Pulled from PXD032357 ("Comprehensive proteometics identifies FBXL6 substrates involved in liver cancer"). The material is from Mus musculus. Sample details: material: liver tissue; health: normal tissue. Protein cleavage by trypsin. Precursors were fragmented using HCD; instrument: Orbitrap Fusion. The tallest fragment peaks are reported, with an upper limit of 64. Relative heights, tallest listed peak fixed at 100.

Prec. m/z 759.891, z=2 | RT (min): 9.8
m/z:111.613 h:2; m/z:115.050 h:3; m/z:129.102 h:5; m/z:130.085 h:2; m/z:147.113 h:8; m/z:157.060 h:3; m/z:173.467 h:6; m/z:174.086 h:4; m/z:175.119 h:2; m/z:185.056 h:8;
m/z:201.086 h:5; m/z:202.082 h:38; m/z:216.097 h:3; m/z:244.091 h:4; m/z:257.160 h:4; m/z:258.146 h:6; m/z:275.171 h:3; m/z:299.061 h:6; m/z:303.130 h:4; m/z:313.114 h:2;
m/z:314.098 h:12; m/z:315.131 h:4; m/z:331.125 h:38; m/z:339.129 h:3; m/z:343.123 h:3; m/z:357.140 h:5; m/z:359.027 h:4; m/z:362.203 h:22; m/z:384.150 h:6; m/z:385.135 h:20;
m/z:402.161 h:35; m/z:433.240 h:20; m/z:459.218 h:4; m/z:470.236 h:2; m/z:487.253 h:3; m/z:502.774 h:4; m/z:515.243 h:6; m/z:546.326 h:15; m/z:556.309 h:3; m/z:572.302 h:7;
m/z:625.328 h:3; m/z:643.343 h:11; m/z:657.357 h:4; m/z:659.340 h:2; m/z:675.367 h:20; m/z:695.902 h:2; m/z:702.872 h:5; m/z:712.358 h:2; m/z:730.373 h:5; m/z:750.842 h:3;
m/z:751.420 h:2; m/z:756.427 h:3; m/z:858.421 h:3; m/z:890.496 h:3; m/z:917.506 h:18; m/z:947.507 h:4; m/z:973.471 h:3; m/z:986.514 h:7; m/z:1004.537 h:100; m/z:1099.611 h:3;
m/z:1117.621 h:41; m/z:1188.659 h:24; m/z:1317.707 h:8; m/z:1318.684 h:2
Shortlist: {"SNEAISK[GG]ELASQK": "99%"}
Mods: a diglycine remnant of ubiquitin on K7; Monoisotopic mass: 1517.7685 Da; Share of listed intensity explained: 84%; Backbone bonds with an ion: 11 of 12; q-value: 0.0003; Species: Mus musculus; Observed mass: 1517.767 Da
Labelled peaks:
m/z:111.613 h:2 annotation:n/a; m/z:115.050 h:3 annotation:n/a; m/z:129.102 h:5 annotation:y1-H2O; m/z:130.085 h:2 annotation:y1-NH3; m/z:147.113 h:8 annotation:y1; m/z:157.060 h:3 annotation:n/a; m/z:173.467 h:6 annotation:n/a; m/z:174.086 h:4 annotation:a2; m/z:175.119 h:2 annotation:n/a; m/z:185.056 h:8 annotation:b2-NH3;
m/z:201.086 h:5 annotation:internal EA; m/z:202.082 h:38 annotation:b2; m/z:216.097 h:3 annotation:internal SQ; m/z:244.091 h:4 annotation:internal NE; m/z:257.160 h:4 annotation:y2-H2O; m/z:258.146 h:6 annotation:y2-NH3; m/z:275.171 h:3 annotation:y2; m/z:299.061 h:6 annotation:n/a; m/z:303.130 h:4 annotation:a3; m/z:313.114 h:2 annotation:b3-H2O;
m/z:314.098 h:12 annotation:b3-NH3; m/z:315.131 h:4 annotation:internal NEA; m/z:331.125 h:38 annotation:b3; m/z:339.129 h:3 annotation:n/a; m/z:343.123 h:3 annotation:n/a; m/z:357.140 h:5 annotation:n/a; m/z:359.027 h:4 annotation:n/a; m/z:362.203 h:22 annotation:y3; m/z:384.150 h:6 annotation:b4-H2O; m/z:385.135 h:20 annotation:b4-NH3;
m/z:402.161 h:35 annotation:b4; m/z:433.240 h:20 annotation:y4; m/z:459.218 h:4 annotation:internal SK[GG]E; m/z:470.236 h:2 annotation:n/a; m/z:487.253 h:3 annotation:a5; m/z:502.774 h:4 annotation:y8^2; m/z:515.243 h:6 annotation:b5; m/z:546.326 h:15 annotation:y5; m/z:556.309 h:3 annotation:internal K[GG]ELA; m/z:572.302 h:7 annotation:internal ISK[GG]E;
m/z:625.328 h:3 annotation:n/a; m/z:643.343 h:11 annotation:n/a; m/z:657.357 h:4 annotation:y6-H2O; m/z:659.340 h:2 annotation:n/a; m/z:675.367 h:20 annotation:y6; m/z:695.902 h:2 annotation:n/a; m/z:702.872 h:5 annotation:n/a; m/z:712.358 h:2 annotation:n/a; m/z:730.373 h:5 annotation:n/a; m/z:750.842 h:3 annotation:n/a;
m/z:751.420 h:2 annotation:n/a; m/z:756.427 h:3 annotation:n/a; m/z:858.421 h:3 annotation:n/a; m/z:890.496 h:3 annotation:n/a; m/z:917.506 h:18 annotation:y7; m/z:947.507 h:4 annotation:n/a; m/z:973.471 h:3 annotation:n/a; m/z:986.514 h:7 annotation:n/a; m/z:1004.537 h:100 annotation:y8; m/z:1099.611 h:3 annotation:y9-H2O;
m/z:1117.621 h:41 annotation:y9; m/z:1188.659 h:24 annotation:y10; m/z:1317.707 h:8 annotation:y11; m/z:1318.684 h:2 annotation:n/a